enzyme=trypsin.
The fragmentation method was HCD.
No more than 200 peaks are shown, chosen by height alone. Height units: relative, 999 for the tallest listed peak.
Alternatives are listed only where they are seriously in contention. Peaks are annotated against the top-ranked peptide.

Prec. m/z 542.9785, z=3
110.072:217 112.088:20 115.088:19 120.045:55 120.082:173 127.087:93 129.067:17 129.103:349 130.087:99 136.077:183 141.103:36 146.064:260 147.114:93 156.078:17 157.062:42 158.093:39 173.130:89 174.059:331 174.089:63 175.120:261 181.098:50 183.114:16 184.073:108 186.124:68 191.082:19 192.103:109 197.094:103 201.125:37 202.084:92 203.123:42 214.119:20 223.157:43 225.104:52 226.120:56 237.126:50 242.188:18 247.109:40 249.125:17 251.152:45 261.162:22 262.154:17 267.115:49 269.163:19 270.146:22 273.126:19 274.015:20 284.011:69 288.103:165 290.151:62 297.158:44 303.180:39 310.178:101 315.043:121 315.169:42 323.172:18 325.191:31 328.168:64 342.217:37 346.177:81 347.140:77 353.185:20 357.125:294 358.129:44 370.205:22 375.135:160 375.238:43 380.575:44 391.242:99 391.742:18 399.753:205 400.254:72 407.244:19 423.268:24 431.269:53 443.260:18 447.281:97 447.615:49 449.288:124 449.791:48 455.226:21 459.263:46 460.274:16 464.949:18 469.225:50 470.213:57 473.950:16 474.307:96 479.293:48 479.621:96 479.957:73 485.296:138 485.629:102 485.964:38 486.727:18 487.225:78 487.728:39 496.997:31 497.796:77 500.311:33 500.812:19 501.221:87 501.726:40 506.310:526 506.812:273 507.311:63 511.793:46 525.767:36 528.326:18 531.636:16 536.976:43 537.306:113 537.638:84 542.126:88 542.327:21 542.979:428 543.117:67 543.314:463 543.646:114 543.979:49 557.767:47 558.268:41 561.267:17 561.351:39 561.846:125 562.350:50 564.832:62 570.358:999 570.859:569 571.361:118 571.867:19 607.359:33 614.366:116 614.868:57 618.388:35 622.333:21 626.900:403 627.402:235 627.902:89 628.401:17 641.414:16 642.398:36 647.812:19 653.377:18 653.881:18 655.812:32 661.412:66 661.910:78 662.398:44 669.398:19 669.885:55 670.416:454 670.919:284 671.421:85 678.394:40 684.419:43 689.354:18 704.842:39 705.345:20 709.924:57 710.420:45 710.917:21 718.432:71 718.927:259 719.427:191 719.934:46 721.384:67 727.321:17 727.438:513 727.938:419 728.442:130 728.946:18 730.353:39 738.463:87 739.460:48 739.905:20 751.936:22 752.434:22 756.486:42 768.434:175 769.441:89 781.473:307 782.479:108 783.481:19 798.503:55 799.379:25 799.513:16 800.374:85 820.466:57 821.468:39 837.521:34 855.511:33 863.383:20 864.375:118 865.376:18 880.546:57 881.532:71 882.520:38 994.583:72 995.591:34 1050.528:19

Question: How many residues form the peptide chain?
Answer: It has 14 residues.

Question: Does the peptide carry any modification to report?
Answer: Yep: acetylation on the N-terminus.

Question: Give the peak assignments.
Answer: imm(R-17) = 112.088, a_1 = 146.064, y_1-17 = 158.093, internal-SI-28 = 173.130, b_1 = 174.059, internal-NS-28 = 174.089, y_1 = 175.120, internal-SI-18 = 183.114, internal-NS-18 = 184.073, internal-NV-28 = 186.124, internal-SI = 201.125, internal-NS = 202.084, internal-NV = 214.119, internal-IK = 242.188, y_2 = 262.154, b_2 = 288.103, internal-NSI-18 = 297.158, internal-NSI = 315.169, internal-KNV = 342.217, a_3 = 347.140, b_3-18 = 357.125, b_3-18 isotope = 358.129, b_3 = 375.135, y_3 = 375.238, y_7-17^2+ = 391.242, y_7-17^2+ isotope = 391.742, y_7^2+ = 399.753, y_7^2+ isotope = 400.254, internal-NSIK = 443.260, y_12^3+ = 447.281, y_12^3+ isotope = 447.615, y_8^2+ = 449.288, y_8^2+ isotope = 449.791, b_8-17^2+ = 455.226, b_4-18 = 470.213, y_4 = 474.307, y_13^3+ = 485.296, y_13^3+ isotope = 485.629, y_13^3+ 2nd isotope = 485.964, y_9-17^2+ = 497.796, y_9^2+ = 506.310, y_9^2+ isotope = 506.812, y_9^2+ 2nd isotope = 507.311, p-18^3+ = 536.976, p-17^3+ = 537.306, p-17^3+ isotope = 537.638, p^3+ = 542.979, p^3+ isotope = 543.314, p^3+ 2nd isotope = 543.646, p^3+ 3rd isotope = 543.979, y_10-18^2+ = 561.351, y_10-17^2+ = 561.846, y_10-17^2+ isotope = 562.350, y_10^2+ = 570.358, y_10^2+ isotope = 570.859, y_10^2+ 2nd isotope = 571.361, y_10^2+ 3rd isotope = 571.867, y_11-17^2+ = 618.388, y_11^2+ = 626.900, y_11^2+ isotope = 627.402, y_11^2+ 2nd isotope = 627.902, y_11^2+ 3rd isotope = 628.401, y_12-18^2+ = 661.412, y_12-18^2+ isotope = 661.910, y_12^2+ = 670.416, y_12^2+ isotope = 670.919, y_12^2+ 2nd isotope = 671.421, y_6-17 = 684.419, y_13-18^2+ = 718.432, y_13-17^2+ = 718.927, y_13-17^2+ isotope = 719.427, y_13-17^2+ 2nd isotope = 719.934, y_13^2+ = 727.438, y_13^2+ isotope = 727.938, y_13^2+ 2nd isotope = 728.442, y_13^2+ 3rd isotope = 728.946, b_6 = 730.353, y_7-17 = 781.473, y_7-17 isotope = 782.479, y_7-17 2nd isotope = 783.481, y_7 = 798.503, y_7 isotope = 799.513, y_8-17 = 880.546, y_9-17 = 994.583, y_9-17 isotope = 995.591

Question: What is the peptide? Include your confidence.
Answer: (+42.01)-MNSIKNVPARVLSR (99%)